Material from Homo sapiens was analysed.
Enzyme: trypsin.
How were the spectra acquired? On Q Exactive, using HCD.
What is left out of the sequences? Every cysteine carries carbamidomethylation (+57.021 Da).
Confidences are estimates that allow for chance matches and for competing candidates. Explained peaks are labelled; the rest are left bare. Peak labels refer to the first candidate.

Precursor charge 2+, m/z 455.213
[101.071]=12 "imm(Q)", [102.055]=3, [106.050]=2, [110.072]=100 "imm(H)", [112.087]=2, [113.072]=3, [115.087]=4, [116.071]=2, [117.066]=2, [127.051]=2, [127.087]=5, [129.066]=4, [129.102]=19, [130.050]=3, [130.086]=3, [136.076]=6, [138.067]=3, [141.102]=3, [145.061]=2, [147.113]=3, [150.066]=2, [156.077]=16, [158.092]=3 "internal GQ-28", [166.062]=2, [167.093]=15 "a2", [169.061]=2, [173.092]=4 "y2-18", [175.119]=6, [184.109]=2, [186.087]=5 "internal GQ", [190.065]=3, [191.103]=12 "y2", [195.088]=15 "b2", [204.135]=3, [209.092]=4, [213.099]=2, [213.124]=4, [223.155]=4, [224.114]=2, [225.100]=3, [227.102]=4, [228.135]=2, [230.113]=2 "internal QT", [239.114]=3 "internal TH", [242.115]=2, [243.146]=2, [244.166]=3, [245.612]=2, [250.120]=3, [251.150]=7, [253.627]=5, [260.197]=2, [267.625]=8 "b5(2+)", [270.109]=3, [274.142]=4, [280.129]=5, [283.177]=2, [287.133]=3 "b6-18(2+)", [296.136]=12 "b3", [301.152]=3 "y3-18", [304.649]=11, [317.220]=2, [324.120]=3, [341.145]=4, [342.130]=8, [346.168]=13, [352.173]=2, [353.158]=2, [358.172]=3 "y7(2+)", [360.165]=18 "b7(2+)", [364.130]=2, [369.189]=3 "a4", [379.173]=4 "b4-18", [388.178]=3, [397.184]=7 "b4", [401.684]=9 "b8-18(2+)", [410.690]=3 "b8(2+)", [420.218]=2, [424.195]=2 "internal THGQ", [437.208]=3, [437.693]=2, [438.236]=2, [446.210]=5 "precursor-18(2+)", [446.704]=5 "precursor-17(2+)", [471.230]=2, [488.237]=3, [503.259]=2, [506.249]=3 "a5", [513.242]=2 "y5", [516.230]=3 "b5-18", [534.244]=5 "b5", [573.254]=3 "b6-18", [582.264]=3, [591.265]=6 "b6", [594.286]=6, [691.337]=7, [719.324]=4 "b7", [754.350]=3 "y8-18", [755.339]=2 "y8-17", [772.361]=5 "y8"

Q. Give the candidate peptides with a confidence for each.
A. {"HGTTHGQTA": "99%"}